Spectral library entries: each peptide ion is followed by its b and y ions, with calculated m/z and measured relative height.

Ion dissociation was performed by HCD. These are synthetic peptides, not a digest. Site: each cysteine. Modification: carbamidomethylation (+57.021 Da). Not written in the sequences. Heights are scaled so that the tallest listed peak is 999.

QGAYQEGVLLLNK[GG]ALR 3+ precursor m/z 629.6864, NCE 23
175.119[210] y1,
186.087[70] b2,
257.124[100] b3,
288.203[120] y2,
358.214[150] y5(2+),
359.240[200] y3,
414.756[270] y6(2+),
420.188[90] b4,
471.298[340] y7(2+),
527.840[370] y8(2+),
577.374[50] y9(2+),
601.378[170] y4,
605.885[519] y10(2+),
670.406[999] y11(2+),
677.289[40] b6,
715.421[589] y5,
734.310[60] b7,
734.436[779] y12(2+),
764.910[60] b13(2+),
815.967[370] y13(2+),
828.505[500] y6,
833.379[250] b8,
851.486[140] y14(2+),
856.970[40] b15(2+),
879.997[150] y15(2+),
941.589[260] y7,
946.463[270] b9,
1054.673[110] y8,
1059.547[150] b10,
1172.631[50] b11

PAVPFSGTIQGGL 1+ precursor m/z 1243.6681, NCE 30
169.097[150] b2,
189.123[10] y2,
268.166[220] b3,
365.218[90] b4,
374.203[150] y4,
512.287[90] b5,
588.335[20] y6,
599.319[120] b6,
645.357[30] y7,
656.340[80] b7,
732.389[90] y8,
757.388[190] b8,
870.472[150] b9,
879.457[20] y9,
976.510[999] y10,
998.531[140] b10,
1055.552[50] b11,
1075.578[100] y11,
1112.573[20] b12

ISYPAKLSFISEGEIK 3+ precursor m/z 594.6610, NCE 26
147.113[20] y1,
201.123[170] b2,
260.197[50] y2,
331.671[20] y6(2+),
364.187[10] b3,
388.213[30] y7(2+),
430.747[20] b8(2+),
446.261[50] y4,
504.282[20] b9(2+),
575.304[50] y5,
625.853[50] y11(2+),
660.372[30] b6,
661.372[50] y12(2+),
662.336[340] y6,
709.898[999] y13(2+),
773.456[10] b7,
775.420[110] y7,
791.430[649] y14(2+),
834.946[629] y15(2+),
860.488[40] b8,
922.488[50] y8,
1007.556[110] b9,
1009.520[90] y9,
1122.604[70] y10,
1250.699[20] y11

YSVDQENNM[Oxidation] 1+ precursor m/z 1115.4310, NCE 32
166.053[699] y1,
251.103[809] b2,
280.096[939] y2,
394.139[679] y3,
465.198[999] b4,
523.182[260] y4,
593.257[320] b5,
722.299[599] b6

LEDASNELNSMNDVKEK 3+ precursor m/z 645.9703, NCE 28
147.113[50] y1,
243.134[420] b2,
276.155[80] y2,
358.161[110] b3,
404.250[120] y3,
429.198[30] b4,
475.734[20] y8(2+),
503.319[90] y4,
516.230[10] b5,
532.756[40] y9(2+),
589.298[40] y10(2+),
618.346[50] y5,
630.273[40] b6,
653.819[40] y11(2+),
710.840[90] y12(2+),
732.389[130] y6,
754.357[240] y13(2+),
759.316[70] b7,
789.875[200] y14(2+),
830.878[10] b15(2+),
847.388[999] y15(2+),
863.429[90] y7,
872.400[10] b8,
911.910[350] y16(2+),
950.461[170] y8,
1064.504[230] y9,
1177.588[110] y10,
1306.631[30] y11

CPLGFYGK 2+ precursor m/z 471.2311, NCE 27
147.113[118] y1,
204.134[294] y2,
258.091[147] b2,
342.689[44] y6(2+),
367.198[279] y3,
371.175[455] b3,
391.216[617] y7(2+),
428.196[59] b4,
514.266[147] y4,
571.287[999] y5,
575.265[73] b5,
684.372[735] y6,
738.328[44] b6,
781.424[441] y7,
795.349[44] b7

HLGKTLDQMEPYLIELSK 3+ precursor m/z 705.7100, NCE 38
147.113[252] y1,
234.145[515] y2,
251.150[999] b2,
269.161[40] b5(2+),
308.172[71] b3,
347.229[383] y3,
383.216[71] b7(2+),
433.255[30] y7(2+),
436.267[91] b4,
447.246[30] b8(2+),
476.271[504] y4,
481.781[91] y8(2+),
537.314[30] b5,
577.287[101] b10(2+),
589.356[394] y5,
625.814[111] b11(2+),
650.398[141] b6,
702.440[353] y6,
707.345[30] b12(2+),
763.887[30] b13(2+),
765.425[242] b7,
865.503[232] y7,
893.484[141] b8,
962.556[666] y8,
1024.524[71] b9,
1091.598[81] y9,
1153.567[111] b10

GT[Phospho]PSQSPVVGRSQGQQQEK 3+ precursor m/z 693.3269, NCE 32
147.113[130] y1,
573.286[150] y10(2+),
622.821[120] y11(2+),
717.353[60] y6,
720.881[999] y13(2+),
764.397[999] y14(2+),
828.427[380] y15(2+),
871.943[779] y16(2+),
920.469[350] y17(2+),
1145.566[80] y10